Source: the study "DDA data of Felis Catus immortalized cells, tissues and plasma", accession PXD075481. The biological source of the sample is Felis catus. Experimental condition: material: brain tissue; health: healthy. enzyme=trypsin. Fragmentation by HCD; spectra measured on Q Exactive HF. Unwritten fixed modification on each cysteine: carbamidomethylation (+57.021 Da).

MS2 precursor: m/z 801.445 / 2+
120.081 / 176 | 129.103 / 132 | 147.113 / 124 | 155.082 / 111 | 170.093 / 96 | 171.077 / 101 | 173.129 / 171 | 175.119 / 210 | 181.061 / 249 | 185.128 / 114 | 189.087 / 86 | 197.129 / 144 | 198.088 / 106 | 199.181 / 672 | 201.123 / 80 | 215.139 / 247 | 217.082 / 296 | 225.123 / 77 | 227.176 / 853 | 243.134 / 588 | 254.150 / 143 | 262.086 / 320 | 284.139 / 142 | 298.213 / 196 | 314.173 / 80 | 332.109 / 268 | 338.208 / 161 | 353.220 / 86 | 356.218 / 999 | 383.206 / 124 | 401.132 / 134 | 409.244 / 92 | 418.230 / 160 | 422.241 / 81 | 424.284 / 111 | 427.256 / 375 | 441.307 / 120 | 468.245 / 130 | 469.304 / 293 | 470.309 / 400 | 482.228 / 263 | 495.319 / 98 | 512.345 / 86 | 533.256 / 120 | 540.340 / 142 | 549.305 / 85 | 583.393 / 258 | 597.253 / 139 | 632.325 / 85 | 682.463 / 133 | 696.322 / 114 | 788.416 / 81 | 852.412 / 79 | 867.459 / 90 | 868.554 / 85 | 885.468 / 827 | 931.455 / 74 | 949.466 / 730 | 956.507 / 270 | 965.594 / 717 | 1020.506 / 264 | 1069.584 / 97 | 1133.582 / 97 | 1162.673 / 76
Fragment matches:
y1 147.113
y4 482.228
y5 597.253
y6 696.322
y8 852.412
y9 949.466
y10 1020.506
y11 1133.582
b2 227.176
b3 356.218
b4 469.304
y1-H2O 129.103
y4-CH4SO 418.230
y5-CH4SO 533.256
y6-CH4SO 632.325
y8-CH4SO 788.416
y9-CH4SO 885.468
y9-H2O 931.455
y10-CH4SO 956.507
y11-CH4SO 1069.584
b3-H2O 338.208
a2 199.181
a4 441.307
int(PGV) 254.150
int(LLA) 298.213
int(VVD) 314.173
int(PGVV) 353.220
int(ELLA) 427.256
int(PGVVD) 468.245
Proposed sequence: ILELLAPGVVDSM[Oxidation]TK - 99%
Chemical formula: C71H124N16O23S; Monoisotopic mass: 1600.8746 Da; Share of listed intensity explained: 55%; Bond coverage: 10 of 14; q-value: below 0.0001; From protein: Serpin domain-containing protein (SERPINB1, A0ABI7ZJH1); Protein positions: 220-234; Order not shown by the fragments: G8-V9, S12-T14